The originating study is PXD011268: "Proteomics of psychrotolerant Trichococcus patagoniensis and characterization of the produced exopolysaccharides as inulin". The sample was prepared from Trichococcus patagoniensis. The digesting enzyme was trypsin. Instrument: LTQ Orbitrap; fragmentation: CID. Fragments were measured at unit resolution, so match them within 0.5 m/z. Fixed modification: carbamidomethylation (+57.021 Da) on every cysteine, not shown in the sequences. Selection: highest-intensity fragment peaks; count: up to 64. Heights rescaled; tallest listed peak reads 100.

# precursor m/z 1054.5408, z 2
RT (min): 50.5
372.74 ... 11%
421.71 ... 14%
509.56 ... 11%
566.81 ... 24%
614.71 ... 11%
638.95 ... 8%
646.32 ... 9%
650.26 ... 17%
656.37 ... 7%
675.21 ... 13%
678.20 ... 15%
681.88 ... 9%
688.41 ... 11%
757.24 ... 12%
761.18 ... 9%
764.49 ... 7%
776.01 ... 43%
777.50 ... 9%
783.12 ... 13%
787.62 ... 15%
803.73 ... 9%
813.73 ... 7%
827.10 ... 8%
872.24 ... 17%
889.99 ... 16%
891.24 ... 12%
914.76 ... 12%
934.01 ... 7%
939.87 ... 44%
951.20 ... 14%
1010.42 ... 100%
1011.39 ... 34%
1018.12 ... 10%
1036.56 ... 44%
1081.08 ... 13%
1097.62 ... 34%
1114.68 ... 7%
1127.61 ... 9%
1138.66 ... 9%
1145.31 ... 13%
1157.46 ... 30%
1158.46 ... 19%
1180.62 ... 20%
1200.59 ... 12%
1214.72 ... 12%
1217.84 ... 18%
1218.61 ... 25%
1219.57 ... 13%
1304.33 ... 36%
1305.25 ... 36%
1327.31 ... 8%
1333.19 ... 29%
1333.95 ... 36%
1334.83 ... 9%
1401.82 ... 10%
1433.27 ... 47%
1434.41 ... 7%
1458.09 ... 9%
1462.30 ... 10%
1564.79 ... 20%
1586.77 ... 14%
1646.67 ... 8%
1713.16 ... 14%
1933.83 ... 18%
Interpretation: LVCATTEDPASSLLQTFVR (99%)
Modified residues: only the fixed ones | Formula: C91H150N24O31S | Theoretical neutral mass: 2107.0620 Da | Precursor error: +2.4 ppm | Share of listed intensity explained: 14% | Backbone bonds with an ion: 6 of 18 | Organism: Trichococcus patagoniensis
What each peak is: b6 = 646.32; y5 = 650.26; b7-H2O = 757.24; b8-H2O = 872.24; b11 = 1145.31; y11-H2O = 1200.59; y11 = 1218.61; y11 M+1 = 1219.57; b15 = 1586.77; y15-H2O = 1646.67; b18 = 1933.83